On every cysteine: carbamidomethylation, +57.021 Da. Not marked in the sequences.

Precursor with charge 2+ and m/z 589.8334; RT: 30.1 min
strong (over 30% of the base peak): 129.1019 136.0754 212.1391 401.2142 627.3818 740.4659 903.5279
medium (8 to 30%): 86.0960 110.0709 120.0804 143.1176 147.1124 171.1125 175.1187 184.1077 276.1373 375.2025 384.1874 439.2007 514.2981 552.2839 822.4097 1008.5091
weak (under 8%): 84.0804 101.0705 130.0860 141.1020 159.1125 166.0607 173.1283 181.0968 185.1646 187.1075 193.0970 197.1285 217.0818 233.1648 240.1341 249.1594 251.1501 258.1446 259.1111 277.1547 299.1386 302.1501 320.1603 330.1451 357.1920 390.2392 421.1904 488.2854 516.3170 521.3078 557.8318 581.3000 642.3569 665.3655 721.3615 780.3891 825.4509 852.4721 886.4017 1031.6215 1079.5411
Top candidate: M(ox)KYIIIPER [99%]
Modified residues: oxidation on M1
Elemental formula: C54H91N13O14S
Precursor error: -0.6 ppm
Matched intensity: 68%
Cleavages seen: 7 of 8
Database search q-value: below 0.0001
Protein's organism: Prevotella intermedia
Residues whose order the peaks leave open: P7-E8
Peaks accounted for: 84.0804 imm K-17, 86.0960 imm L/I, 136.0754 imm Y, 175.1187 y1, 212.1391 b2-64, 249.1594 YI-28 internal, 259.1111 b2-17, 276.1373 b2, 277.1547 YI internal, 375.2025 b3-64, 384.1874 y3-17, 390.2392 YII internal, 401.2142 y3, 421.1904 b3-18, 439.2007 b3, 488.2854 b4-64, 514.2981 y4, 516.3170 y8^2, 552.2839 b4, 557.8318 precursor-64^2, 627.3818 y5, 665.3655 b5, 740.4659 y6, 903.5279 y7, 1031.6215 y8

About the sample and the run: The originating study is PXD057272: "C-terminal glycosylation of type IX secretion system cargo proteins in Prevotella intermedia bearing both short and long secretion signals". Organism of origin: Prevotella intermedia ATCC 25611 = DSM 20706. Conditions of this sample: strain: ATCC 25611; medium: brain-heart infusion and tryptic soy broth with hemin, vitamin K and cysteine; time: 24 h growth. For digestion, trypsin was used. Analysis was carried out on Orbitrap Fusion Lumos.